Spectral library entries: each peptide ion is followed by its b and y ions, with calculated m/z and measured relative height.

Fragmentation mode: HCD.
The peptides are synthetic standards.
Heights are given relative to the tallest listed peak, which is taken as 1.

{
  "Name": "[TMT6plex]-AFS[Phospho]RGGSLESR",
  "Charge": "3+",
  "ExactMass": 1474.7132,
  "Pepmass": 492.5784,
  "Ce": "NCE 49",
  "peaks": {"262.15": [1.000, "y2"],"175.12": [0.710, "y1"],"301.21": [0.550, "b1"],"705.35": [0.290, "y7"],"391.19": [0.220, "y3"],"448.28": [0.190, "b2"],"504.28": [0.150, "y4"],"648.33": [0.120, "y6"],"591.31": [0.110, "y5"]}
}

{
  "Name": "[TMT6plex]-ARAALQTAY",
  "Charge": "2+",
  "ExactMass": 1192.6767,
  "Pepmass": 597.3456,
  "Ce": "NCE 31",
  "peaks": {"506.81": [1.000, "b8^2+"],"471.29": [0.870, "b7^2+"],"420.77": [0.420, "b6^2+"],"840.53": [0.270, "b6"],"182.08": [0.250, "y1"],"253.12": [0.160, "y2"],"941.57": [0.160, "b7"],"712.47": [0.110, "b5"],"1012.61": [0.110, "b8"],"356.74": [0.070, "b5^2+"],"599.38": [0.050, "b4"],"354.17": [0.040, "y3"],"893.48": [0.030, "y8"],"300.19": [0.020, "b4^2+"],"301.21": [0.020, "b1"],"528.35": [0.010, "b3"]}
}

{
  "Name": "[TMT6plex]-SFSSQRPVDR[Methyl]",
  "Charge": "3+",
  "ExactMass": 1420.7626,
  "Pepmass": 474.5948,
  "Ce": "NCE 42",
  "peaks": {"189.13": [1.000, "y1"],"500.28": [0.720, "y4"],"551.30": [0.270, "b3"],"464.27": [0.230, "b2"],"317.20": [0.200, "b1"],"638.33": [0.140, "b4"],"403.23": [0.120, "y3"],"250.65": [0.100, "y4^2+"],"617.32": [0.100, "b9^2+"],"304.16": [0.080, "y2"],"461.75": [0.080, "b6^2+"],"766.39": [0.060, "b5"],"553.29": [0.050, "y9^2+"],"479.76": [0.040, "y8^2+"],"559.81": [0.020, "b8^2+"],"392.72": [0.010, "y6^2+"]}
}

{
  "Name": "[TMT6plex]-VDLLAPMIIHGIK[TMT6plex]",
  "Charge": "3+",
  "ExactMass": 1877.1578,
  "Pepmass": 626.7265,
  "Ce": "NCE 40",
  "peaks": {"741.47": [1.000, "b5"],"546.38": [0.920, "y3"],"670.43": [0.560, "b4"],"683.44": [0.430, "y4"],"557.35": [0.380, "b3"],"376.28": [0.370, "y1"],"342.22": [0.330, "y4^2+"],"444.27": [0.300, "b2"],"969.56": [0.300, "b7"],"489.36": [0.200, "y2"],"796.52": [0.110, "y5"],"1082.65": [0.080, "b8"],"838.52": [0.070, "b6"],"329.24": [0.050, "b1"],"398.77": [0.020, "y5^2+"],"909.61": [0.020, "y6"],"1137.70": [0.020, "y8"],"1195.73": [0.020, "b9"],"569.35": [0.010, "y8^2+"],"1040.65": [0.010, "y7"]}
}

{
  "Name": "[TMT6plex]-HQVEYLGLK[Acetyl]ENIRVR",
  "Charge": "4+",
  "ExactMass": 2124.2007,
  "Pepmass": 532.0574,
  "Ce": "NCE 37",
  "peaks": {"563.84": [1.000, "y9^2+"],"701.91": [0.660, "y11^2+"],"620.38": [0.510, "y10^2+"],"367.23": [0.480, "b1"],"248.15": [0.410, "b2^2+"],"362.20": [0.410, "b4^2+"],"766.43": [0.410, "y12^2+"],"495.29": [0.370, "b2"],"723.40": [0.270, "b4"],"297.68": [0.240, "b3^2+"],"175.12": [0.150, "y1"],"443.73": [0.140, "b5^2+"],"478.79": [0.120, "y7^2+"],"535.33": [0.100, "y8^2+"],"594.36": [0.100, "b3"],"886.46": [0.080, "b5"],"815.97": [0.070, "y13^2+"],"657.42": [0.060, "y5"]}
}

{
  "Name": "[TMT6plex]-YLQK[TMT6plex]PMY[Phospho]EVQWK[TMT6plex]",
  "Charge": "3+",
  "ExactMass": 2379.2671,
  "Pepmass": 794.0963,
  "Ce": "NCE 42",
  "peaks": {"376.28": [1.000, "y1"],"393.23": [0.990, "b1"],"562.36": [0.820, "y2"],"496.32": [0.610, "b4^2+"],"634.38": [0.610, "b3"],"506.32": [0.570, "b2"],"690.41": [0.470, "y3"],"610.37": [0.260, "b6^2+"],"789.48": [0.260, "y4"],"796.40": [0.190, "b8^2+"],"991.63": [0.140, "b4"],"918.52": [0.120, "y5"],"731.88": [0.110, "b7^2+"],"1389.65": [0.080, "y8"],"845.94": [0.070, "b9^2+"],"909.97": [0.050, "b10^2+"],"544.85": [0.040, "b5^2+"],"1161.55": [0.040, "y6"],"994.53": [0.020, "y11^2+"]}
}

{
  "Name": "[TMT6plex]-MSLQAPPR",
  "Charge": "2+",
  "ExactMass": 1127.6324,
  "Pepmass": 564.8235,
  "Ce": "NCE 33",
  "peaks": {"760.42": [1.000, "b5"],"689.39": [0.640, "b4"],"768.44": [0.410, "y7"],"369.22": [0.390, "y3"],"361.21": [0.280, "b1"],"175.12": [0.270, "y1"],"561.33": [0.240, "b3"],"448.24": [0.180, "b2"],"568.32": [0.130, "y5"],"440.26": [0.120, "y4"],"681.40": [0.080, "y6"],"272.17": [0.070, "y2"],"857.48": [0.050, "b6"]}
}

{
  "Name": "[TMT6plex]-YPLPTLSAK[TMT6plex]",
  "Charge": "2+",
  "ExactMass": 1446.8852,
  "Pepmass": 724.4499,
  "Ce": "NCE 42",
  "peaks": {"393.23": [1.000, "b1"],"376.28": [0.750, "y1"],"845.53": [0.640, "y6"],"534.34": [0.520, "y3"],"447.31": [0.300, "y2"],"647.43": [0.240, "y4"],"490.29": [0.230, "b2"],"603.37": [0.210, "b3"],"748.48": [0.180, "y5"],"1055.67": [0.180, "y8"],"958.61": [0.080, "y7"],"801.47": [0.060, "b5"],"423.27": [0.030, "y6^2+"]}
}